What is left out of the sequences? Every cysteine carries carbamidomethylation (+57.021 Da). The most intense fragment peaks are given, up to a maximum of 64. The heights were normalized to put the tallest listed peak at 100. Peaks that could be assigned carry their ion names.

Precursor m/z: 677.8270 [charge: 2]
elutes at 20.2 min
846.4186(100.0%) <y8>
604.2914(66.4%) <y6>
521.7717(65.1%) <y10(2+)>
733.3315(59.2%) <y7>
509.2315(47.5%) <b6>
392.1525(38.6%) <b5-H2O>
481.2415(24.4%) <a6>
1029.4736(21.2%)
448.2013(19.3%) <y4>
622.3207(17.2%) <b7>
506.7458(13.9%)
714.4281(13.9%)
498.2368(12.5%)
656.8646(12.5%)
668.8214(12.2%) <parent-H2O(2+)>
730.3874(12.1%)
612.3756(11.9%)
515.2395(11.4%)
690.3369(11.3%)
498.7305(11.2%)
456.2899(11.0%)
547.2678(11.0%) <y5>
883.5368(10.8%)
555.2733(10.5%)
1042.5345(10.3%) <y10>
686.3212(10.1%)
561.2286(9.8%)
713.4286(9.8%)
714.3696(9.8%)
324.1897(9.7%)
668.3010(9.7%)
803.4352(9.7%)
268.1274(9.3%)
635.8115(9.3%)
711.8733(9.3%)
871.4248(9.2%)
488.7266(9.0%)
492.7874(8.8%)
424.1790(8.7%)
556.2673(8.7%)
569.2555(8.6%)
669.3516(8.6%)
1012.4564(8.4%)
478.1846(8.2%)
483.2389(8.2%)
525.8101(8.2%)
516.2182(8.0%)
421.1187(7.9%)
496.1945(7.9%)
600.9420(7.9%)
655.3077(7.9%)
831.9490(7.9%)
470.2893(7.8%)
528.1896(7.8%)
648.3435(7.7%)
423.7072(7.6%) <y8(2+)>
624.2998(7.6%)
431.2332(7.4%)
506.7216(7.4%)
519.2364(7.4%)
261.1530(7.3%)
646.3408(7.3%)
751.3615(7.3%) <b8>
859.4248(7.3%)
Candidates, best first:
* (pyro)-QGGSPVIEGVDDAK, high
Formula: C57H91N15O23
Explained intensity: 50%
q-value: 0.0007
From protein: Unconventional myosin-Va (MYO5A, Q9Y4I1)
Position in protein: 290-303

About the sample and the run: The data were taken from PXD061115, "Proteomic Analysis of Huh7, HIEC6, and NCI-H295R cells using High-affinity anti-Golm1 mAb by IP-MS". The biological source of the sample is Homo sapiens. The sample: strain: HIEC-6; treatment: control IgG pull-down; extract: immunoprecipitation. The digestion used trypsin. Acquired on Bruker Daltonics timsTOF series.